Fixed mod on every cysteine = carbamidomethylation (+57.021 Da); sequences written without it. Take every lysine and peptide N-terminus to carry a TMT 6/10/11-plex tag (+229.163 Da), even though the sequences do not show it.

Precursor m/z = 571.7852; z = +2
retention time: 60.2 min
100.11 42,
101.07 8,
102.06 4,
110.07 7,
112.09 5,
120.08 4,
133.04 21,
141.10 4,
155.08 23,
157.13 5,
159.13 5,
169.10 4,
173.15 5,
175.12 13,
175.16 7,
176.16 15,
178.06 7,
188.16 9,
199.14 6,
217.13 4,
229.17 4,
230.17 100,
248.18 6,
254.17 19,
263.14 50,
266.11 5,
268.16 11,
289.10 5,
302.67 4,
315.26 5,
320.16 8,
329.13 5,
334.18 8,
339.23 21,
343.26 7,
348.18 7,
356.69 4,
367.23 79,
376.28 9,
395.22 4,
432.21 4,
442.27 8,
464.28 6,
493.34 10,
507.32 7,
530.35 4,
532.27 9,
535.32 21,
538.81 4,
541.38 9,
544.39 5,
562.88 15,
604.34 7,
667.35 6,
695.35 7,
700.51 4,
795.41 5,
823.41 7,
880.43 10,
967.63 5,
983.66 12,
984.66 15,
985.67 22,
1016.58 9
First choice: HPACQGPF (firm)
Modified residues: only the fixed ones | Monoisotopic mass: 1141.5542 Da | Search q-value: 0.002 | Residues the ladder does not order: P7-F8
Peaks accounted for: 101.07 [Q immonium] | 110.07 [H immonium] | 120.08 [F immonium] | 133.04 [C(cam) immonium] | 230.17 [whole tag] | 263.14 [y2] | 320.16 [y3] | 329.13 [PAC internal] | 339.23 [a1] | 348.18 [b4++] | 367.23 [b1] | 432.21 [b6-NH3++] | 464.28 [b2] | 507.32 [a3] | 535.32 [b3] | 667.35 [a4] | 695.35 [b4] | 795.41 [a5] | 823.41 [b5] | 880.43 [b6]

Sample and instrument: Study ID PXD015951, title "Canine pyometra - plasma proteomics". The sample derives from Canis lupus familiaris. The sample: material: blood plasma. The digesting enzyme was trypsin. The instrument in this experiment was Q Exactive Plus.